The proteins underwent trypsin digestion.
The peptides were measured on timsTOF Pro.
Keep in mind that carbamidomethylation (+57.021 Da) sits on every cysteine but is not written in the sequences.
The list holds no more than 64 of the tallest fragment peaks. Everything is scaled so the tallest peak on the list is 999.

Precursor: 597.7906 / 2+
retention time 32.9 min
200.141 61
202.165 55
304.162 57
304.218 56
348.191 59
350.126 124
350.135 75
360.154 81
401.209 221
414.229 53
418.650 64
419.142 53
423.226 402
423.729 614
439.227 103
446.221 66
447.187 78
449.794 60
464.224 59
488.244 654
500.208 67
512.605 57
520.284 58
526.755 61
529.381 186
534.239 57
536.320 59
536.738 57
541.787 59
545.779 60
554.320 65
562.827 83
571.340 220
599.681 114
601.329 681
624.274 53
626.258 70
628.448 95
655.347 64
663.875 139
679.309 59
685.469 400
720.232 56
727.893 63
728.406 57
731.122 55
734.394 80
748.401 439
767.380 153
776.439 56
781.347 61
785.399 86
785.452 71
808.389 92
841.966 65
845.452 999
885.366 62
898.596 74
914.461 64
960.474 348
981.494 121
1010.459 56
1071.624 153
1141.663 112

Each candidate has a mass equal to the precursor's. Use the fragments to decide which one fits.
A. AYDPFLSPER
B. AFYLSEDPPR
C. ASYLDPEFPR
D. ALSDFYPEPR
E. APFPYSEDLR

A
Ion matches (b and y): 10 for A, 0 for B, 0 for C, 3 for D and 0 for E.

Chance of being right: 99%
Fragment annotation:
304.162	y2
348.191	internal-FLS
350.135	b3
360.154	internal-DPF
401.209	y3
414.229	y7-18^2
423.226	y7^2
447.187	b4
488.244	y4
601.329	y5
748.401	y6
845.452	y7
960.474	y8